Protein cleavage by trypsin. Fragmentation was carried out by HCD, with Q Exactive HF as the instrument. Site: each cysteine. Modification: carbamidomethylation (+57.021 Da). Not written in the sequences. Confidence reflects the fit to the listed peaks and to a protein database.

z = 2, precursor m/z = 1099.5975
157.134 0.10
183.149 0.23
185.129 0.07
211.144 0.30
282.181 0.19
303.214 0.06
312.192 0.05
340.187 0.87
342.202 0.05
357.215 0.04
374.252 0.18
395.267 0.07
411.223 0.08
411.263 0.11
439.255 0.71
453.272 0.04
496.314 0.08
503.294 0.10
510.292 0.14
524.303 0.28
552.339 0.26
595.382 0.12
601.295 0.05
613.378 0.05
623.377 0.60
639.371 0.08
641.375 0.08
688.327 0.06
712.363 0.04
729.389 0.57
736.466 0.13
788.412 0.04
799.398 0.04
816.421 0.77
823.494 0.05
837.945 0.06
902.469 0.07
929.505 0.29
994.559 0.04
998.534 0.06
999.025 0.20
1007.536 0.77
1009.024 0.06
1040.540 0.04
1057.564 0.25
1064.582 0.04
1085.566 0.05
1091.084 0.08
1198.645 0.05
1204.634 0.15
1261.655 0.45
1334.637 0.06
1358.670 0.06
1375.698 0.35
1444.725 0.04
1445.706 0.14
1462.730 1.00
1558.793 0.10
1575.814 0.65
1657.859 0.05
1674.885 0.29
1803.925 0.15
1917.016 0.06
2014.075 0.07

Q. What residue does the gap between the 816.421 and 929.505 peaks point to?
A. Observed difference: 113.084. Matching residue: leucine or isoleucine (L/I). Residue mass: 113.084.

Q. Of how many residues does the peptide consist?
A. Length: 20 residues.

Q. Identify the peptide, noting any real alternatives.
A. {"ALPLEVISNGFQISPEEARK": 0.99}

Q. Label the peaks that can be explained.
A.
157.134  a2
183.149  internal-LP-CO
185.129  b2
211.144  internal-LP
282.181  b3
303.214  y2
340.187  internal-PLE
342.202  internal-LEV
374.252  y3
395.267  b4
439.255  internal-PLEV
453.272  internal-LPLE
503.294  y4
552.339  internal-PLEVI
595.382  a6
623.377  b6
639.371  internal-PLEVIS
712.363  y6-NH3
729.389  y6
736.466  b7
788.412  y14++
799.398  y7-NH3
816.421  y7
823.494  b8
837.945  y15++
902.469  y16++
929.505  y8
994.559  b10
998.534  y18-H2O++
999.025  y18-NH3++
1007.536  y18++
1040.540  y9-NH3
1057.564  y9
1091.084  parent-NH3++
1204.634  y10
1261.655  y11
1358.670  y12-NH3
1375.698  y12
1444.725  y13-H2O
1445.706  y13-NH3
1462.730  y13
1558.793  y14-NH3
1575.814  y14
1657.859  y15-NH3
1674.885  y15
1803.925  y16
1917.016  y17
2014.075  y18

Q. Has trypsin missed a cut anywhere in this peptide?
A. Missed cleavage count: 1; located after R19.

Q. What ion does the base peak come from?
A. The peak at m/z 1462.730 comes from y13, that is, the last 13 residues (SNGFQISPEEARK), charge 1+.

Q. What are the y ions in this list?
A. y2, y3, y4, y6, y7, y8, y9, y10, y11, y12, y13, y14, y15, y16, y17 and y18.

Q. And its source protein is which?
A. 12S seed storage protein CRC (CRC, Q96318), residues 477 to 496; the same sequence is also encoded elsewhere (other genes: 2).